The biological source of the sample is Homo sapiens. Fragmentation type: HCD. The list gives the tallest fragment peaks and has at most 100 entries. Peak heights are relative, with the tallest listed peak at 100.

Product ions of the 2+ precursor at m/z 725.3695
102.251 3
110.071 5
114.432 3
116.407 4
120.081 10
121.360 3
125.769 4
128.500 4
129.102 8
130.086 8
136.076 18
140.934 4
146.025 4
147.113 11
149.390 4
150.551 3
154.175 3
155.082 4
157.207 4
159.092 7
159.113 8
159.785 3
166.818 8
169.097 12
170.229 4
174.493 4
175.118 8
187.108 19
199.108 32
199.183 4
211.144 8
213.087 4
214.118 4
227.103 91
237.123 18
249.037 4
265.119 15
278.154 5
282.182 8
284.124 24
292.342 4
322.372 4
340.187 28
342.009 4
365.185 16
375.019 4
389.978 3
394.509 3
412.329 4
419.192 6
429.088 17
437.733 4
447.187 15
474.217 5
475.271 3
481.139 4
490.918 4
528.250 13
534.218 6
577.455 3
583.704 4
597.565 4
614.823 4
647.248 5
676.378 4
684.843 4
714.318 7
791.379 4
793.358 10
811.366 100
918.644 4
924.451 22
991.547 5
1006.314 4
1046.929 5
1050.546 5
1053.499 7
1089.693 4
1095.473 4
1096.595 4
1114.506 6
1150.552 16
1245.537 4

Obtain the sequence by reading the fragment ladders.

A neutral mass of 1448.724 Da follows from the precursor at m/z 725.3695 with charge 2+.

y series, reading in from the C-terminus, initial value water plus a proton (19.018):
y1 147.113: +128.095 = K
y2 278.154: +131.041 = M
y3 365.185: +87.031 = S
y4 528.250: +163.065 = Y
y(n) 714.318: +186.068 = a mass that would fit W, or A + D, or E + G
y(n) 811.366: +97.048 = P
y(n) 924.451: +113.085 = L/I
y(n) 1053.499: +129.048 = E
y(n) 1150.552: +97.053 = P
Mass difference, last y ion to MH+: 299.18 = a mass that would fit L/I + W

Putting the steps together: [299.18]PELP[186.068]YSMK. This is not a full sequence. Each L may be isoleucine.

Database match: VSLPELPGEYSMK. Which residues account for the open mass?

VSL weighs 299.185, for the gap of 299.18.
GE weighs 186.064, for the gap of 186.068.
The peptide's calculated mass is 1448.722 Da.

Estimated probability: 99%
Labelled peaks: y1-H2O (129.102), y1-NH3 (130.086), imm. Y (136.076), y1 (147.113), a2 (159.113), b2-H2O (169.097), b2 (187.108), y2 (278.154), b3-H2O (282.182), internal PGE (284.124), internal LPE (340.187), y3 (365.185), internal PGEY (447.187), y4 (528.250), internal PGEYS (534.218), y6 (714.318), y7-H2O (793.358), y7 (811.366), y8 (924.451), y9 (1053.499), y10 (1150.552)